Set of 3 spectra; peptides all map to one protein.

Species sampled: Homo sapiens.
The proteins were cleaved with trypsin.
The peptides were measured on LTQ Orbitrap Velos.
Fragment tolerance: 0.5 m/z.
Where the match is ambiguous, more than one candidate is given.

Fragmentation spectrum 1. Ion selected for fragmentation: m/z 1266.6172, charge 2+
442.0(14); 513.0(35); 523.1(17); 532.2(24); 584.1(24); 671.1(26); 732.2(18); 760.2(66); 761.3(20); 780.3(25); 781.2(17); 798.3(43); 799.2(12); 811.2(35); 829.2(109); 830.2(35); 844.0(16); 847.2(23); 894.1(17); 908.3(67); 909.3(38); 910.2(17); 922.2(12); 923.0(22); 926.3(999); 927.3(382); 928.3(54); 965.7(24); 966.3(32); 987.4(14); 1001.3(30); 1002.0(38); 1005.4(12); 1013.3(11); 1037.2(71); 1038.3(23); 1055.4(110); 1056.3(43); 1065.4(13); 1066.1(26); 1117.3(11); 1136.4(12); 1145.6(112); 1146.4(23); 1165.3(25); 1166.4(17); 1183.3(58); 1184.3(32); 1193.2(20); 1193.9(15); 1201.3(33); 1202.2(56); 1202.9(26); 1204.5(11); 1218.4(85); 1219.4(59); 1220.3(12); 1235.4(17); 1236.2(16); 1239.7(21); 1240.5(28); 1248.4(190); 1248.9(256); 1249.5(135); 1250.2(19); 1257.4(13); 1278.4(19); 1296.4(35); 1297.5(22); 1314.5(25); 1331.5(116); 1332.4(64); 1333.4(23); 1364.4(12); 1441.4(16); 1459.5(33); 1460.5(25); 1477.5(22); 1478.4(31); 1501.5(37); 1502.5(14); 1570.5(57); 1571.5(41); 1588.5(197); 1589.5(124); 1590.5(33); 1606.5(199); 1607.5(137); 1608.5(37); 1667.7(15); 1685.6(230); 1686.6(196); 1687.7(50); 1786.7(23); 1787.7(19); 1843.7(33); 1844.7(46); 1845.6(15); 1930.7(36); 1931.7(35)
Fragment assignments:
532.2	y4
732.2	y6 +AE
829.2	y7 +P
926.3	y8 +P
1055.4	y9 +E
1218.4	y10 +Y
1331.5	y11 +L
1501.5	y13 +GI
1685.6	y15 +PS
1786.7	y16 +T
1930.7	y18 +SG
1001.3	y19^2 +A
1145.6	y23^2
847.2	b10
1477.5	b16
1606.5	b17 +E
811.2	y7-H2O
908.3	y8-H2O
1570.5	y14-H2O
1667.7	y15-H2O
442.0	b5-H2O
513.0	b6-H2O
584.1	b7-H2O
671.1	b8-H2O
1183.3	b14-H2O
1296.4	b15-H2O
1459.5	b16-H2O
1588.5	b17-H2O or y14
927.3	y8 M+1
1056.3	y9 M+1
1184.3	b14-H2O M+1
1219.4	y10 M+1
1332.4	y11 M+1
1502.5	y13 M+1
1607.5	b17 M+1
1686.6	y15 M+1
1787.7	y16 M+1
1931.7	y18 M+1
First choice: ELGCGAASGTPSGILYEPPAEKEQK
Posterior probability: 99%
Other possibilities: none in contention

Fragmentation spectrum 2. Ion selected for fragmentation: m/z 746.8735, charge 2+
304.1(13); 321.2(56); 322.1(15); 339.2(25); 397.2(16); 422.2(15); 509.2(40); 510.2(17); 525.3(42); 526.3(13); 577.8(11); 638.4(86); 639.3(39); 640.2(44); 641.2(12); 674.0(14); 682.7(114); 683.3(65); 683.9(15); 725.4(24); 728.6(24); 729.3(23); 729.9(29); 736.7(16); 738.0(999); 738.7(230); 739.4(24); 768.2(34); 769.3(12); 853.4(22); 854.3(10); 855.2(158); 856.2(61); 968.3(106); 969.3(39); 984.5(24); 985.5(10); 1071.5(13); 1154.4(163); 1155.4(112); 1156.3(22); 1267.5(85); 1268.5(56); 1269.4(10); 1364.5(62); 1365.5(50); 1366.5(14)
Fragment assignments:
422.2	y4
509.2	y5 +S
640.2	y6 +M
768.2	y7 +Q
855.2	y8 +S
968.3	y9 +L
1154.4	y10 +W
1267.5	y11 +I
1364.5	y12 +P
682.7	y12^2
339.2	b3 +KPI
525.3	b4 +W
638.4	b5 +L
725.4	b6 +S
853.4	b7 +Q
984.5	b8 +M
1071.5	b9 +S
321.2	b3-H2O
738.0	parent-H2O^2
738.7	parent-NH3^2
510.2	y5 M+1
526.3	b4 M+1
639.3	b5 M+1
641.2	y6 M+1
769.3	y7 M+1
854.3	b7 M+1
856.2	y8 M+1
969.3	y9 M+1
985.5	b8 M+1
1155.4	y10 M+1
1268.5	y11 M+1
1365.5	y12 M+1
First choice: KPIWLSQMSCSGR
Posterior probability: 99%
Other possibilities: none in contention

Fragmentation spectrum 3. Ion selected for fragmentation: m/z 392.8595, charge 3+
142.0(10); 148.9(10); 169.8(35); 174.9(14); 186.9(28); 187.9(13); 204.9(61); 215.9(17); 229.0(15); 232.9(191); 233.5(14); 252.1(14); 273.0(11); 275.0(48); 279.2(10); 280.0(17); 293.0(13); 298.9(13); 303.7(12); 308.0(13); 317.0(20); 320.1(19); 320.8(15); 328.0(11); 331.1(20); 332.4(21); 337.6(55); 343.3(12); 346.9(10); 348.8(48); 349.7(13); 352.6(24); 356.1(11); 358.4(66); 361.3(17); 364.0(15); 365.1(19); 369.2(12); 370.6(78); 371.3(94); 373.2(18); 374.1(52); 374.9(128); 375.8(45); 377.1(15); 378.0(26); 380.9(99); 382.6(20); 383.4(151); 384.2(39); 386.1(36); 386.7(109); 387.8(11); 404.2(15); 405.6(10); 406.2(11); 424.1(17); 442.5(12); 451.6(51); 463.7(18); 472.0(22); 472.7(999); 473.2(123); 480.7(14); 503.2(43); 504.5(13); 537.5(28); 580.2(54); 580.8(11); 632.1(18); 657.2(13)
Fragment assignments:
275.0	y2 +QK
503.2	y4 +VE
472.7	y8^2
537.5	y9^2 +E
232.9	b2 +CE
337.6	b6^2
451.6	b8^2 +VE
386.1	y3-H2O
204.9	a2
First choice: CEGRVEVEQK
Posterior probability: 98%
Other possibilities: none in contention

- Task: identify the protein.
  CD5 antigen-like (CD5L, O43866).

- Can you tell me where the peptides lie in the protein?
  CEGRVEVEQK (33-42), ELGCGAASGTPSGILYEPPAEKEQK (64-88), KPIWLSQMSCSGR (199-211).

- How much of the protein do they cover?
  48 out of 347 residues (14%).